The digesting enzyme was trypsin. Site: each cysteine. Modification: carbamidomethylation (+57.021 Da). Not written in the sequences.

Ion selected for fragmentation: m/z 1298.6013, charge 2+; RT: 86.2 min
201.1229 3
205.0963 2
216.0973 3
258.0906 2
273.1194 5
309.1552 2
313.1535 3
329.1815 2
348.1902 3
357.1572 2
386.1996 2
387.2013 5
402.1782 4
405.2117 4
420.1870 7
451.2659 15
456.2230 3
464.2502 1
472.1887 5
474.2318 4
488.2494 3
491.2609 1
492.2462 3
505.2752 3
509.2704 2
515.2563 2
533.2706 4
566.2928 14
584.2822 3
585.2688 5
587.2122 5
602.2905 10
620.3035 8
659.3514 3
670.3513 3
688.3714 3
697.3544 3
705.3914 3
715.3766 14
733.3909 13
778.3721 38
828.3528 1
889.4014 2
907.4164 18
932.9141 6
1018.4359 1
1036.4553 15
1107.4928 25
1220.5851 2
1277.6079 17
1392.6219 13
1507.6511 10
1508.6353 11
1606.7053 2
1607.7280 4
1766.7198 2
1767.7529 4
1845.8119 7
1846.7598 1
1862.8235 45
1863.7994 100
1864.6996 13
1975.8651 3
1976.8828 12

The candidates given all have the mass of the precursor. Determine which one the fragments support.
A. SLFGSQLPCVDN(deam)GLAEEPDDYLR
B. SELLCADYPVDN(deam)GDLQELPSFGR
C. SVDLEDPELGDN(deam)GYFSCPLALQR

SLFGSQLPCVDN(deam)GLAEEPDDYLR, candidate A. Match counts for b and y ions: 19 for A, 0 for B and 0 for C.

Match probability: 99%
Fragment assignments: 201.1229 [b2]; 205.0963 [FG internal]; 216.0973 [SQ internal]; 258.0906 [PC internal]; 273.1194 [GSQ internal]; 329.1815 [SQL internal]; 348.1902 [b3]; 357.1572 [PCV internal]; 386.1996 [GSQL internal]; 387.2013 [b4-H2O]; 405.2117 [b4]; 420.1870 [FGSQ internal]; 451.2659 [y3]; 464.2502 [a5]; 472.1887 [PCVD internal]; 474.2318 [b5-H2O]; 492.2462 [b5]; 566.2928 [y4]; 587.2122 [PCVDN(deam) internal]; 602.2905 [b6-H2O]; 620.3035 [b6]; 705.3914 [a7]; 715.3766 [b7-H2O]; 733.3909 [b7]; 778.3721 [y6]; 889.4014 [y7-H2O]; 907.4164 [y7]; 1018.4359 [y8-H2O]; 1036.4553 [y8]; 1107.4928 [y9]; 1220.5851 [y10]; 1277.6079 [y11]; 1392.6219 [y12]; 1507.6511 [y13]; 1606.7053 [y14]; 1846.7598 [y16-NH3]; 1863.7994 [y16]; 1976.8828 [y17]